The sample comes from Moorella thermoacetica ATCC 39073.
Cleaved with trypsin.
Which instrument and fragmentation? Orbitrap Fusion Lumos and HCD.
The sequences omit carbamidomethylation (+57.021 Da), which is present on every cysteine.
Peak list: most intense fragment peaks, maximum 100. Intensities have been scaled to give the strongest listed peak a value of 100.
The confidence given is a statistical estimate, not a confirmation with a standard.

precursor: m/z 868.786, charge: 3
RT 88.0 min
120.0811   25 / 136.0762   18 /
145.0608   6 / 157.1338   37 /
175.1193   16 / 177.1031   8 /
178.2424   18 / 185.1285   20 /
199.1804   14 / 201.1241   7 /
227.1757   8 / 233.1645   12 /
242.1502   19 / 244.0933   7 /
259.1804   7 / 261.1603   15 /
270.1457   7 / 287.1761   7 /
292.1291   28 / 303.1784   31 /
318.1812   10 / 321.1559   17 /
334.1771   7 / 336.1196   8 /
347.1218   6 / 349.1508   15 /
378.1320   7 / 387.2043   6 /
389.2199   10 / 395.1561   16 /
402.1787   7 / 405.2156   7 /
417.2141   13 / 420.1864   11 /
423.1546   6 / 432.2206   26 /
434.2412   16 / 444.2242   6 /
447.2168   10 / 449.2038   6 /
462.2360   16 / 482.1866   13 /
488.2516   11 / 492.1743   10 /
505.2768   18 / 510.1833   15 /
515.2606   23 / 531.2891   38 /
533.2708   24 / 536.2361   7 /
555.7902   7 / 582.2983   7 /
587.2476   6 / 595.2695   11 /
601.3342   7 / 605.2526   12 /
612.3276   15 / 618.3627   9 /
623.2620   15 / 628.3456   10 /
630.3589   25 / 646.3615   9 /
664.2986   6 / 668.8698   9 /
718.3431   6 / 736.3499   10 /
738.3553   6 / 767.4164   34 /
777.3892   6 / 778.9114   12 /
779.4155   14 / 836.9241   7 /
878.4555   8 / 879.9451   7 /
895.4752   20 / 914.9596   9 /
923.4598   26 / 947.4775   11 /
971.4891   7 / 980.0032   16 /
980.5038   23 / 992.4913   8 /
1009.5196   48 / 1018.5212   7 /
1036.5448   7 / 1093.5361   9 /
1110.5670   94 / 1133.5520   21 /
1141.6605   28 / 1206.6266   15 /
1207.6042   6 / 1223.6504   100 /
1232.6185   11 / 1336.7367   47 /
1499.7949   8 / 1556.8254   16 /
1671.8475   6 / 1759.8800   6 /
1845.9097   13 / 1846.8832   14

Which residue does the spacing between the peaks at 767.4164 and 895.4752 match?
Taking the difference yields 128.0588, in agreement with glutamine (Q), residue mass 128.0586.

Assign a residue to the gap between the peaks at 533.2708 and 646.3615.
The gap comes to 113.0907. The residue that fits is leucine or isoleucine (L/I), residue mass 113.0841.

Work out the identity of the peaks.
{"175.1193": "y1 +R", "303.1784": "y3 +GA", "432.2206": "y4 +E", "531.2891": "y5 +V", "630.3589": "y6 +V", "767.4164": "y7 +H", "895.4752": "y8 +Q", "1009.5196": "y9 +N", "1110.5670": "y10 +T", "555.7902": "y10^2", "1223.6504": "y11 +L", "612.3276": "y11^2", "1336.7367": "y12 +I", "668.8698": "y12^2", "1499.7949": "y13 +Y", "1556.8254": "y14 +G", "778.9114": "y14^2", "1671.8475": "y15 +D", "879.9451": "y16^2 +S", "1845.9097": "y17 +S", "923.4598": "y17^2", "980.0032": "y18^2 +I", "1036.5448": "y19^2 +I", "185.1285": "b2 +AL", "242.1502": "b3 +G", "533.2708": "b6 +SGF", "646.3615": "b7 +I", "878.4555": "y8-17", "992.4913": "y9-17", "1093.5361": "y10-17", "1206.6266": "y11-17", "971.4891": "y18-17^2", "515.2606": "b6-18", "628.3456": "b7-18", "157.1338": "a2", "505.2768": "a6", "618.3627": "a7", "145.0608": "int. GS", "199.1804": "int. II-28", "201.1241": "int. IS", "227.1757": "int. II", "233.1645": "int. FI-28", "261.1603": "int. FI", "292.1291": "int. SGF", "318.1812": "int. GFI", "334.1771": "int. GYI", "336.1196": "int. DGY", "347.1218": "int. SSDG", "349.1508": "int. GSGF", "405.2156": "int. SGFI", "423.1546": "int. SDGY", "449.2038": "int. DGYI", "120.0811": "Imm-F", "136.0762": "Imm-Y", "779.4155": "y14^2 iso1", "980.5038": "y18^2 iso1"}

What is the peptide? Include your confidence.
ALGSGFIISSDGYILTNQHVVEGAR, confident
Likely also present: FDDQVDAGLIMDEAAK, 2+, precursor 869.40. Ions: b3 378.1320, y6 664.2986, y10 1018.5212, y11 1133.5520, y12 1232.6185